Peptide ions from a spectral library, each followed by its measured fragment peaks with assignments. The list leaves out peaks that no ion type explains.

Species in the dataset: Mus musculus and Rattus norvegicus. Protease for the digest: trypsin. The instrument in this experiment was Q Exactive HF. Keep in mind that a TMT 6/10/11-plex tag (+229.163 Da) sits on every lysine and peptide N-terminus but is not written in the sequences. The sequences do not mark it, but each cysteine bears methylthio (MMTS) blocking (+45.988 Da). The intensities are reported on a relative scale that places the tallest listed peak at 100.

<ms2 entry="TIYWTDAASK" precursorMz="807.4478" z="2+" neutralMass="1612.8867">
<mz>230.169 331.216 444.299 605.378 607.361 303.221 376.273 136.075 1009.517 1170.594 821.450 1283.678 463.305 798.440 416.305 1007.533 159.091 1080.555 793.439 720.405 534.341 1151.588 579.368 894.488 765.449 426.286 187.070</mz>
<intensity>100 49 27 20 19 18 17 17 17 14 14 11 10 9 9 9 8 8 7 6 6 6 3 3 2 2 2</intensity>
<assignment>"intact tag" "b1+" "b2+" "y4+" "b3+" "a1+" "y1+" "imm. Y" "b6+" "y8+" "y6+" "y9+" "y2+" "p-H2O++" "a2+" "y7+" "imm. W" "b7+" "b4+" "y5+" "y3+" "b8+" "a3+" "b5+" "a4+" "b2-H2O+" "int(DA)"</assignment>
</ms2>
Confidence: very strong, 99%

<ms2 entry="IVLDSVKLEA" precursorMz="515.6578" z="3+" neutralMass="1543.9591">
<mz>230.169 607.396 442.320 343.252 670.430 757.461 315.257 555.403 201.086 663.938 739.451 689.435 243.132 544.362 215.137 598.391 471.346 600.388 414.325 659.388 457.330 443.352 729.466 219.096 728.459 332.179 229.117 856.531 654.932 657.447 788.501 527.409</mz>
<intensity>100 73 36 33 30 18 17 17 16 12 12 11 9 8 8 7 6 5 4 3 3 3 3 2 2 2 2 2 1 1 1 1</intensity>
<assignment>"intact tag" "b7++" "b2+" "b1+" "b4+" "b5+" "a1+" "b3+" "y2-H2O+" "b8++" "b5-H2O+" "y4+" "int(LE)" "int(SVK)" "int(LE-CO)" "b7-H2O++" "int(KL)" "int(KLE)" "a2+" "int(DSVK)" "int(VK)" "int(KL-CO)" "a5+" "y2+" "b9++" "y3+" "int(LD)" "b6+" "b8-H2O++" "int(SVKL)" "y5+" "a3+"</assignment>
</ms2>
Confidence: very strong, 99%

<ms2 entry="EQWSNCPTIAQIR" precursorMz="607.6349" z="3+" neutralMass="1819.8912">
<mz>230.169 798.478 487.268 874.420 359.210 487.297 600.379 159.091 701.426 331.216 175.118 673.347 459.275 760.377 399.743 780.466 158.091 742.370 645.353 947.475 1023.419 271.175 416.258</mz>
<intensity>100 64 47 39 37 30 28 26 23 20 19 18 17 17 11 11 9 8 8 7 6 6 4</intensity>
<assignment>"intact tag" "y7+" "b2+" "b5+" "b1+" "y4+" "y5+" "imm. W" "y6+" "a1+" "y1+" "b3+" "a2+" "b4+" "y7++" "y7-H2O+" "y1-NH3+" "b4-H2O+" "a3+" "y8+" "b6+" "y2-NH3+" "y3+"</assignment>
</ms2>
Confidence: very strong, 99%

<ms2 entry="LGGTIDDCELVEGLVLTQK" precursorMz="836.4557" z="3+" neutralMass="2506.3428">
<mz>1179.516 605.378 718.462 901.478 230.169 376.273 504.331 558.341 1292.602 817.530 786.451 671.424 987.632 1116.676 229.117 286.138 343.252 1050.480 457.294 315.257 530.346 487.304 1151.518 185.164 1391.664 540.332 213.159 400.275 643.433 187.070 279.045 215.138 1577.732 201.122 300.153 587.368 700.452 171.112 1022.479 486.322 1264.604 243.132 930.614 143.117 1520.718</mz>
<intensity>100 90 82 78 73 73 62 49 44 38 35 25 20 20 19 19 16 16 14 14 13 13 12 11 11 10 10 10 10 8 7 7 6 6 6 6 6 5 5 3 3 3 3 3 3</intensity>
<assignment>"b9+" "y3+" "y4+" "b7+" "intact tag" "y1+" "y2+" "b4+" "b10+" "y5+" "b6+" "b5+" "y7+" "y8+" "int(ID)" "int(VEG)" "b1+" "b8+" "b3+" "a1+" "a4+" "y2-NH3+" "a9+" "int(LV-CO)" "b11+" "b4-H2O+" "int(LV)" "b2+" "a5+" "int(EG)" "int(CE)" "int(TI)" "b13+" "int(ID-CO)" "int(EGL)" "y3-H2O+" "y4-H2O+" "int(GL)" "a8+" "y2-H2O+" "a10+" "int(EL)" "y6+" "int(GL-CO)" "b12+"</assignment>
</ms2>
Confidence: strong, 90%

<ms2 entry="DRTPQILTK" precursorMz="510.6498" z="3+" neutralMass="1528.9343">
<mz>230.169 376.273 585.315 477.321 345.195 590.404 810.425 414.229 484.267 703.489 527.313 251.151 928.596 470.772 317.200 230.158 350.201 339.199 827.452 504.978 112.086</mz>
<intensity>100 59 57 49 39 30 30 29 26 16 8 8 7 7 6 6 5 5 5 5 5</intensity>
<assignment>"intact tag" "y1+" "b3-NH3+" "y2+" "b1+" "y3+" "b5-NH3+" "b5++" "b2-NH3+" "y4+" "b7++" "b2++" "y6+" "b6++" "a1+" "y2-H2O++" "b4++" "int(PQI)" "b5+" "p-NH3+++" "imm. R-NH3"</assignment>
</ms2>
Confidence: very strong, 99%